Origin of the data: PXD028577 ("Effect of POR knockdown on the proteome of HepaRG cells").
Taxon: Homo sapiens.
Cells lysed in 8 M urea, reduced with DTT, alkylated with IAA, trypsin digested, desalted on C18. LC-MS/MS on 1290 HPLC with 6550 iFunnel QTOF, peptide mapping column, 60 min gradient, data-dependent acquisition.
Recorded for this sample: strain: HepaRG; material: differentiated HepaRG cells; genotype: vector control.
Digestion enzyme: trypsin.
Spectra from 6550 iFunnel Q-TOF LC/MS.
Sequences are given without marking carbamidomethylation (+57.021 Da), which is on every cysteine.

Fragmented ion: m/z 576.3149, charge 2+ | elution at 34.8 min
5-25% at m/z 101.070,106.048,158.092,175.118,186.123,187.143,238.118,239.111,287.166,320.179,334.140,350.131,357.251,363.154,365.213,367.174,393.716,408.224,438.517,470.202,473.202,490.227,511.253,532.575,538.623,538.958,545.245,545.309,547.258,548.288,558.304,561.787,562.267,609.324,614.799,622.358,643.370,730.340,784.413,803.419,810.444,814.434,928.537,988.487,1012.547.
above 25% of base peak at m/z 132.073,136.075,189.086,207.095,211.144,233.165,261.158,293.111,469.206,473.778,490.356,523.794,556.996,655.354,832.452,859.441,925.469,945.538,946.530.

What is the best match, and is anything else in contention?
FLANVSTVLTS, 0.90

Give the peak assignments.
y1 at 106.05; y2-18 at 189.09; y2 at 207.10; a2 at 233.17; b2 at 261.16; y3 at 320.18; b5 at 545.31; y8-17 at 803.42; b8-18 at 814.43; b8 at 832.45; b9 at 945.54

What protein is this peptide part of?
Hemoglobin subunit alpha (HBA, P01966, Bos taurus), residues 129 to 139.

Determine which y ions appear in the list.
y1, y2 and y3.

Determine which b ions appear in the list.
b2, b5, b8 and b9.